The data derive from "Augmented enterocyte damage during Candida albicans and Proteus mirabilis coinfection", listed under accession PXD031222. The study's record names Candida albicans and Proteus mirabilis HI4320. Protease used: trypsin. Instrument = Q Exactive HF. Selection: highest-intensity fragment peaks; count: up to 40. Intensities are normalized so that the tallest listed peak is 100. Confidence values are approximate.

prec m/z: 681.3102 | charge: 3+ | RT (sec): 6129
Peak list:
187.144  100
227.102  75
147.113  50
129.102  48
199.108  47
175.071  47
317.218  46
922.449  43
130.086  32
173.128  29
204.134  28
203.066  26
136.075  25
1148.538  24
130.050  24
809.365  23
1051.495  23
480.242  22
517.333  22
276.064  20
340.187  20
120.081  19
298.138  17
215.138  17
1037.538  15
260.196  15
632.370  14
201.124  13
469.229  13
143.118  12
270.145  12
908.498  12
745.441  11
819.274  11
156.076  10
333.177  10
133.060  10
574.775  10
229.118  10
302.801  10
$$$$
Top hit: DSIDC[Carbamidomethyl]YNHEYIDSIGLK
ID confidence: 0.99
Monoisotopic mass: 2040.9099 Da
Error: -0.5 ppm
Matched intensity: 36%
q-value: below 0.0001
Source protein: Plasmid-related membrane protein (PMI2454, B4EWS1)
Organism: Proteus mirabilis
Matched peaks:
129.102: y1-H2O
130.086: y1-NH3
136.075: immonium Y
147.113: y1
175.071: a2
203.066: b2
260.196: y2
298.138: b3-H2O
317.218: y3
517.333: y5
745.441: y7
908.498: y8
1037.538: y9
Likely interfering peptide: TIPELEAEFEGK, 2+, precursor 681.84. Ions: y2 204.134, b2 215.138, y3 333.177, y4 480.242, y7 809.365, y8 922.449, y9 1051.495, y10 1148.538